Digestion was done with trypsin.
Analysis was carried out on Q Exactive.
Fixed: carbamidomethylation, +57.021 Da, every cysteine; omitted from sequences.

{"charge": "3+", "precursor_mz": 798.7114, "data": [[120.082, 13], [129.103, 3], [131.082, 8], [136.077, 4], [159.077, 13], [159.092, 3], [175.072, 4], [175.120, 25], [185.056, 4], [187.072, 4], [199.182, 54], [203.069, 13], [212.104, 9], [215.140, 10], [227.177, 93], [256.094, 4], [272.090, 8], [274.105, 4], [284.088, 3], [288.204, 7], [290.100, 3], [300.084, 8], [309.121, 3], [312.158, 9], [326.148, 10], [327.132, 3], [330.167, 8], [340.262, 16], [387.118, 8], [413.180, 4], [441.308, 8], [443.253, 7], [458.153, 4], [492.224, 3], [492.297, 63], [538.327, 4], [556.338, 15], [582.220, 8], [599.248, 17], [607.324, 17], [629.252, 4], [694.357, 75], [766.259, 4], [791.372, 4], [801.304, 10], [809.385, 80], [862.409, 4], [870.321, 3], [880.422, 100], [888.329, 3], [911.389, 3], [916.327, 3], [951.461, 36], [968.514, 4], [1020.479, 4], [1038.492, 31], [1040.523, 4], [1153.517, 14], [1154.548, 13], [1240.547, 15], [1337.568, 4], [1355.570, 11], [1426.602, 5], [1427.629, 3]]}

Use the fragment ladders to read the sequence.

Precursor record: m/z 798.7114 | charge 3+ | neutral mass 2393.112 Da.

y ions, from the C-terminus, starting at water plus a proton (19.018):
y1 175.120: +156.102 = R
y2 288.204: +113.084 = L/I
y4 492.297: +204.093 = a mass that would fit F + G
y5 607.324: +115.027 = D
y6 694.357: +87.033 = S
y7 809.385: +115.028 = D
y8 880.422: +71.037 = A
y9 951.461: +71.039 = A
y10 1038.492: +87.031 = S
y11 1153.517: +115.025 = D
y12 1240.547: +87.030 = S
y13 1355.570: +115.023 = D
Last y ion to MH+: 1038.55 = unidentified residues

b ladder, starting at 1.007 for a proton, read from the N-terminus:
b2 227.177: +226.170 = possibly L/I + L/I
b3 340.262: +113.085 = L/I
b4 441.308: +101.046 = T
b5 556.338: +115.030 = D
b(n) 968.514: +412.176 = unidentified residues

From b 968.514, y 1355.570 and the neutral mass: 71.04 = A

The steps fix {226.170}LTD{412.176}ADSDSAADSD{204.093}LR, where a mass stands for residues that they leave open. L = Leu or Ile.

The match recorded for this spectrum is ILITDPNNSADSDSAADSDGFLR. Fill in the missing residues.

- IL: calculated 226.168, observed 226.170
- PNNS: calculated 412.171, observed 412.176
- GF: calculated 204.090, observed 204.093
Calculated mass 2393.098 Da; observed 2393.112 Da.

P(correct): 0.99
Explained peaks: 120.08 is immonium F, 131.08 is int(SA-CO), 159.08 is int(SA), 175.07 is int(DS-CO), 175.12 is y1, 185.06 is int(DS-H2O), 187.07 is int(AD), 199.18 is a2, 203.07 is int(DS), 212.10 is int(PN), 215.14 is int(IT), 227.18 is b2, 256.09 is int(SAD-H2O), 272.09 is int(SDS-H2O), 274.11 is int(SAD), 288.20 is y2, 290.10 is int(SDS), 312.16 is int(ITD-H2O), 326.15 is int(PNN), 327.13 is int(DPN), 330.17 is int(ITD), 340.26 is b3, 413.18 is int(PNNS), 441.31 is b4, 443.25 is int(LITD), 492.30 is y4, 538.33 is b5-H2O, 556.34 is b5, 599.25 is int(PNNSAD), 607.32 is y5, 694.36 is y6, 791.37 is y7-H2O, 809.39 is y7, 862.41 is y8-H2O, 880.42 is y8, 911.39 is y18-NH3++, 951.46 is y9, 968.51 is b9, 1020.48 is y10-H2O, 1038.49 is y10, 1153.52 is y11, 1240.55 is y12, 1337.57 is y13-H2O, 1355.57 is y13